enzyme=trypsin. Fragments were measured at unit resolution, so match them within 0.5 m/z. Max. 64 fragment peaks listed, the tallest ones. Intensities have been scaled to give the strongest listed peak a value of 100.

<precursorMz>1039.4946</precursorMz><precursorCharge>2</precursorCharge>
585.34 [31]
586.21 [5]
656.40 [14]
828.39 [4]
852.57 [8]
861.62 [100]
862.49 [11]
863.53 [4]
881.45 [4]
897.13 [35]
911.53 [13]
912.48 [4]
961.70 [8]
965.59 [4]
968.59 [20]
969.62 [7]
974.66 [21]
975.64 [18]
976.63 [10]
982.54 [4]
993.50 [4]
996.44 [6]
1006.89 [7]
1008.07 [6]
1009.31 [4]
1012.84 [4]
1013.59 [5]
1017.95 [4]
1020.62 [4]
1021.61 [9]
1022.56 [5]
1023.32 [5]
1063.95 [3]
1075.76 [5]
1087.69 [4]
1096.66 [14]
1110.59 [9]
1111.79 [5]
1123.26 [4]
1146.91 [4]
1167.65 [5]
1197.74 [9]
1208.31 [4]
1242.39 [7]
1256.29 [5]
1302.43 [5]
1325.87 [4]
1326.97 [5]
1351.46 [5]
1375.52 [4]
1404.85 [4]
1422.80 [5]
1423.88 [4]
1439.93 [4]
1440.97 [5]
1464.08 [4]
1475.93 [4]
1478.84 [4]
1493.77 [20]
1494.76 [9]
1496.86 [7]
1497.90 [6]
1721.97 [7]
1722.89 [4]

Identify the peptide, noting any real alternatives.
GVEAPGAGGGGATGAGPSAAPAGGQR
Posterior probability: 99%

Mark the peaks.
y6 = 585.34 | y6 M+1 = 586.21 | y7 = 656.40 | y22-H2O++ = 852.57 | y22++ = 861.62 | b12 = 881.45 | y23++ = 897.13 | y10 = 911.53 | y10 M+1 = 912.48 | y24++ = 961.70 | y11 = 968.59 | y11 M+1 = 969.62 | b13 = 982.54 | y12-H2O or b14-H2O = 1021.61 | y13 = 1096.66 | b15 = 1110.59 | b15 M+1 = 1111.79 | b16 = 1167.65 | y14 = 1197.74 | y16 = 1325.87 | b19-H2O = 1404.85 | y18 = 1439.93 | y19-H2O = 1478.84 | b20 = 1493.77 | b20 M+1 = 1494.76 | y19 = 1496.86 | y19 M+1 = 1497.90 | y22 = 1721.97 | y22 M+1 = 1722.89